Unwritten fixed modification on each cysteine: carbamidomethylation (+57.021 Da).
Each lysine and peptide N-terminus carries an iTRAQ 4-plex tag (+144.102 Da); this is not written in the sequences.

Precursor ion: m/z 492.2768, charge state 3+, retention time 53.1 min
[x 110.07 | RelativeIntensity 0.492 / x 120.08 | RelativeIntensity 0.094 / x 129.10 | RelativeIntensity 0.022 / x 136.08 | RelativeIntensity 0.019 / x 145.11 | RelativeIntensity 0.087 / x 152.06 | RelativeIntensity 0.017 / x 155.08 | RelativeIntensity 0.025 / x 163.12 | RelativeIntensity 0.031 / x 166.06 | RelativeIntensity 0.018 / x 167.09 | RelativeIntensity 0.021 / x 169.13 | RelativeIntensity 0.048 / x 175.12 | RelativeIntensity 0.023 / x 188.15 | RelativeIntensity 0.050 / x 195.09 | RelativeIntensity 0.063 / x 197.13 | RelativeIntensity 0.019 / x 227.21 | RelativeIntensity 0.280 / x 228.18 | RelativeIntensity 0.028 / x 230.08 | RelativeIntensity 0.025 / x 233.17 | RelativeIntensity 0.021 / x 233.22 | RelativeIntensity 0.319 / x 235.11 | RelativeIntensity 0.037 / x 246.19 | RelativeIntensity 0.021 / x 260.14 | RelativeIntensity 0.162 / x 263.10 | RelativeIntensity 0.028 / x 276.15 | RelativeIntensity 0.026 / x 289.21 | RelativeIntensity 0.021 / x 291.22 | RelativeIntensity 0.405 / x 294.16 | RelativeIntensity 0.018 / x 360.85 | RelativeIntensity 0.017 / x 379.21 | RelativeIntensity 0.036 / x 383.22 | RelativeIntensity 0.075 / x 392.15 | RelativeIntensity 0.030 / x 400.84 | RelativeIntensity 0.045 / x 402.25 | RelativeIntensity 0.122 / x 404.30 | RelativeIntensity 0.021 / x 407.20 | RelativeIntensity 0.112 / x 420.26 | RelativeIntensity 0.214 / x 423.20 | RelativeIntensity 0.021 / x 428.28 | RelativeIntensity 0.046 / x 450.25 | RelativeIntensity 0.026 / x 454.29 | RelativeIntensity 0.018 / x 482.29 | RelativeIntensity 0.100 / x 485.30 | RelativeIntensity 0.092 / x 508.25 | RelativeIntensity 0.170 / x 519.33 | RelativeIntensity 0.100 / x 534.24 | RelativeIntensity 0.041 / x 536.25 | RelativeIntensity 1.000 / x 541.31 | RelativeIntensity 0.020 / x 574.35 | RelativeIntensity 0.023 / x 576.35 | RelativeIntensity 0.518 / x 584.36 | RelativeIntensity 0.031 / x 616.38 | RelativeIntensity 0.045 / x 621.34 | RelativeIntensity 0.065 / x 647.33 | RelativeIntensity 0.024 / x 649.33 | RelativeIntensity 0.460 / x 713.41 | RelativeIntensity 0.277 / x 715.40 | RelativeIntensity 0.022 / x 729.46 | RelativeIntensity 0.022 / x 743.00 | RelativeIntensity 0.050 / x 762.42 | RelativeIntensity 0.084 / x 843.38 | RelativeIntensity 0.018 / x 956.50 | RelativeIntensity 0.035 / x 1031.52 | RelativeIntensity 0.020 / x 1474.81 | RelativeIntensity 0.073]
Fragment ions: 110.07 (imm H) | 120.08 (imm F) | 145.11 (cleaved tag) | 167.09 (int(HG-CO)) | 195.09 (int(HG)) | 260.14 (b1+) | 291.22 (y1+) | 294.16 (int(HGV)) | 379.21 (a2+) | 402.25 (y2-H2O+) | 407.20 (b2+) | 420.26 (y2+) | 423.20 (int(HGVE)) | 508.25 (a3+) | 519.33 (y3+) | 536.25 (b3+) | 576.35 (y4+) | 621.34 (a4+) | 649.33 (b4+) | 713.41 (y5+) | 762.42 (b5+) | 956.50 (b7+) | 1474.81 (prec+)
Suggested sequence: DFEIIHGVEK 0.99
Modified residues: only the fixed ones; Theoretical neutral mass: 1473.8071 Da; Explained intensity: 71%; Bonds covered: 9 of 9; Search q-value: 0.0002; Protein's organism: Neisseria gonorrhoeae; Order taken from the database: none

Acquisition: Organism: Neisseria gonorrhoeae. The sample: material: cells; medium: GC agar; time: 20 h growth; extract: whole-cell lysate, tryptic peptides; itraq channels: reference strain ATCC 49226 (114) and three cephalosporin-resistant clinical isolates (115, 116, 117). Protease for the digest: trypsin. Spectrometer: Q Exactive.